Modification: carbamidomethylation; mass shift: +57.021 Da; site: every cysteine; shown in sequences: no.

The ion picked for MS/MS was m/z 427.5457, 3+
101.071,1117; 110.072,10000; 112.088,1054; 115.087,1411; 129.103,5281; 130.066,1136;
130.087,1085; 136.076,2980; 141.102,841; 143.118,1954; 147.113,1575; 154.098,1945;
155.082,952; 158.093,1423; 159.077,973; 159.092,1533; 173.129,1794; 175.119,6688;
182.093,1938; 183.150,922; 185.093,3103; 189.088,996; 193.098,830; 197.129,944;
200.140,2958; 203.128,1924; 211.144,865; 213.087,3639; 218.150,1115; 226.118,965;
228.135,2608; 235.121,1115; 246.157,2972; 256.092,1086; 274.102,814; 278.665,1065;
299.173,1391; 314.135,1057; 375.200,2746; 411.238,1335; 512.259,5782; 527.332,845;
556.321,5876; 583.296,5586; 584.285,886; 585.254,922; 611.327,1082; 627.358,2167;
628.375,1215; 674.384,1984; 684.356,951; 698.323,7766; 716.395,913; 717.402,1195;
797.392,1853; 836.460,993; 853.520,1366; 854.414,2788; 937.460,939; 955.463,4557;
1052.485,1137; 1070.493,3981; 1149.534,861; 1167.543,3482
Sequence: IPDTGVDAHEAR
Probability correct: 0.99
Alternatives: none
Modifications: none; Formula: C53H85N17O20; Calculated mass: 1279.6157 Da; Cleavages seen: 10 of 11; From protein: 1D-myo-inositol 2-acetamido-2-deoxy-alpha-D-glucopyranoside deacetylase (mshB1, A0ABY3YSR4); Position in protein: 115-126; Observed mass: 1279.615 Da
Peak labels:
101.071,1117 (unassigned); 110.072,10000 (imm H); 112.088,1054 (imm R-NH3); 115.087,1411 (unassigned); 129.103,5281 (unassigned); 130.066,1136 (unassigned);
130.087,1085 (unassigned); 136.076,2980 (unassigned); 141.102,841 (unassigned); 143.118,1954 (unassigned); 147.113,1575 (unassigned); 154.098,1945 (unassigned);
155.082,952 (unassigned); 158.093,1423 (y1-NH3+); 159.077,973 (int(TG)); 159.092,1533 (unassigned); 173.129,1794 (unassigned); 175.119,6688 (y1+);
182.093,1938 (unassigned); 183.150,922 (a2+); 185.093,3103 (int(PD-CO)); 189.088,996 (unassigned); 193.098,830 (unassigned); 197.129,944 (unassigned);
200.140,2958 (unassigned); 203.128,1924 (unassigned); 211.144,865 (b2+); 213.087,3639 (int(PD)); 218.150,1115 (unassigned); 226.118,965 (unassigned);
228.135,2608 (unassigned); 235.121,1115 (unassigned); 246.157,2972 (y2+); 256.092,1086 (int(DTG-H2O)); 274.102,814 (int(DTG)); 278.665,1065 (unassigned);
299.173,1391 (unassigned); 314.135,1057 (int(PDT)); 375.200,2746 (y3+); 411.238,1335 (unassigned); 512.259,5782 (y4+); 527.332,845 (unassigned);
556.321,5876 (unassigned); 583.296,5586 (y5+); 584.285,886 (unassigned); 585.254,922 (int(PDTGVD)); 611.327,1082 (unassigned); 627.358,2167 (unassigned);
628.375,1215 (unassigned); 674.384,1984 (unassigned); 684.356,951 (unassigned); 698.323,7766 (unassigned); 716.395,913 (unassigned); 717.402,1195 (unassigned);
797.392,1853 (y7+); 836.460,993 (unassigned); 853.520,1366 (unassigned); 854.414,2788 (y8+); 937.460,939 (y9-H2O+); 955.463,4557 (y9+);
1052.485,1137 (y10-H2O+); 1070.493,3981 (y10+); 1149.534,861 (y11-H2O+); 1167.543,3482 (y11+)

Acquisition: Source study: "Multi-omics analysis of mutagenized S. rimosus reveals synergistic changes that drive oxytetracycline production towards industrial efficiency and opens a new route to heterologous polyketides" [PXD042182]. Derived from Streptomyces rimosus subsp. rimosus. The sample: material: cells. Digest: trypsin. MS instrument: Q Exactive HF. The peak lists were processed by MaxQuant, which moves fragments of known charge to their 1+ m/z.